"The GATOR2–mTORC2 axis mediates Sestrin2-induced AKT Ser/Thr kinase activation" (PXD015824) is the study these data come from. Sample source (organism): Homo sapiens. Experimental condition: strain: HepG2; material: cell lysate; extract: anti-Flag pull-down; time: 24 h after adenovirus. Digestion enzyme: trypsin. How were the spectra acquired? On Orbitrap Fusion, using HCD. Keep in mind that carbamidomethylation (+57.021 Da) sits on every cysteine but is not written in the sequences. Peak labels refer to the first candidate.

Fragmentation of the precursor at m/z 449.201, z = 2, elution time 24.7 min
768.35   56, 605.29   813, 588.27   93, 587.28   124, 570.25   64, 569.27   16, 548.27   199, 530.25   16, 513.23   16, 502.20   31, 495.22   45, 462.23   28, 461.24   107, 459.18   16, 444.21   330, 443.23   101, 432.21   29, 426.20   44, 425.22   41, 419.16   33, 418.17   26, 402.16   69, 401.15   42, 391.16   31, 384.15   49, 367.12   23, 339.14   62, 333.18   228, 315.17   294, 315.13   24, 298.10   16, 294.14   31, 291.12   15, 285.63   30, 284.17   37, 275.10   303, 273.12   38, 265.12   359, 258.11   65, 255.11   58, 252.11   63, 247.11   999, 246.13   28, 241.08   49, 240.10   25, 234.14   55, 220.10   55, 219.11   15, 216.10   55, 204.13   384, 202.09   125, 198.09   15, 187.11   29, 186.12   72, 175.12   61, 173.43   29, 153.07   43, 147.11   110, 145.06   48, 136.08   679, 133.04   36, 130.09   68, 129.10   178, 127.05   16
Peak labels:
  147.11 y1
  204.13 y2
  333.18 y3
  461.24 y4
  548.27 y5
  605.29 y6
  768.35 y7
  129.10 y1-H2O
  130.09 y1-NH3
  186.12 y2-H2O
  187.11 y2-NH3
  315.17 y3-H2O
  443.23 y4-H2O
  444.21 y4-NH3
  530.25 y5-H2O
  587.28 y6-H2O
  294.14 y6-H2O 2+
  275.10 b2-H2O
  419.16 b4-H2O
  265.12 a2
  127.05 GS-H2O internal
  145.06 GS internal
  198.09 SQ-H2O internal
  216.10 SQ internal
  240.10 QE-H2O internal
  255.11 GSQ-H2O internal
  258.11 QE internal
  273.12 GSQ internal
  315.13 QEG internal
  402.16 GSQE internal
  136.08 imm. Y
Proposed peptide: EYGSQEGK
ID confidence: 99%
Modifications: none | Chemical formula: C37H56N10O16 | Explained intensity: 68% | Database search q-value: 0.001 | Protein match: RNA-binding protein 10 (RBM10, P98175) | Precursor neutral mass: 896.387 Da